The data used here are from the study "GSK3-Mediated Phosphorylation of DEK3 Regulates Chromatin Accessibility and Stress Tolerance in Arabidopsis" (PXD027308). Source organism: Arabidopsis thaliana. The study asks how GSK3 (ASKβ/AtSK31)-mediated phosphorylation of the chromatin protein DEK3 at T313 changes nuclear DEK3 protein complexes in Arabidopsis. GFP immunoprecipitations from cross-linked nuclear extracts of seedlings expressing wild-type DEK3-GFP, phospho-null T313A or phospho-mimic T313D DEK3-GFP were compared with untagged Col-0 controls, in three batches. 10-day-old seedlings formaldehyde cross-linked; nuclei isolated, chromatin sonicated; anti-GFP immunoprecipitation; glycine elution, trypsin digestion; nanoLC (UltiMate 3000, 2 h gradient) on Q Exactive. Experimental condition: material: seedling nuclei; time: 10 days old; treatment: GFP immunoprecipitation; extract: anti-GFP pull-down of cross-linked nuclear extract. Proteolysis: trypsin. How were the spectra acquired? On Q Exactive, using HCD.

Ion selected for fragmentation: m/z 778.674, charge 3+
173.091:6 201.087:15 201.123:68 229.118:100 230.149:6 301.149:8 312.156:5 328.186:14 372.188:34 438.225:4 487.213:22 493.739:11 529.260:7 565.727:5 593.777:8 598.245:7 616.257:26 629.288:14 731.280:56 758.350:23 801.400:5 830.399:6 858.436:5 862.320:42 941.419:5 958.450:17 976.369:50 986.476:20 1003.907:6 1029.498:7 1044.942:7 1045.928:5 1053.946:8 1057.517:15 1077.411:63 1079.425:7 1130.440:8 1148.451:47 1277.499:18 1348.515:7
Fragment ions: 301.149 = y_3 +D[Dehydrated]GK | 372.188 = y_4 +A | 487.213 = y_5 +D | 616.257 = y_6 +E | 731.280 = y_7 +D | 862.320 = y_8 +M | 976.369 = y_9 +N | 1077.411 = y_10 +T | 1148.451 = y_11 +A | 1277.499 = y_12 +E | 1348.515 = y_13 +A | 1003.907 = y_19++ | 229.118 = b_2 +VE | 328.186 = b_3 +V | 801.400 = b_7 | 986.476 = b_9 +GQ | 493.739 = b_9++ | 1057.517 = b_10 +A | 529.260 = b_10++ | 593.777 = b_11++ +E | 598.245 = y_6-H2O | 1130.440 = y_11-H2O | 565.727 = y_11-H2O++ | 1044.942 = y_20-NH3++ | 201.123 = a_2 | 173.091 = internal-AT | 201.087 = internal-AE | 230.149 = internal-TK
Match: VEVTKDEGQAEATNMDEDAD[Dehydrated]GK
Reliability: 0.85
Mods: dehydration on D20; Calculated mass: 2332.9965 Da; Order not fixed by the main ion series: V1-E2, T4-E7, G8-Q9, D20-K22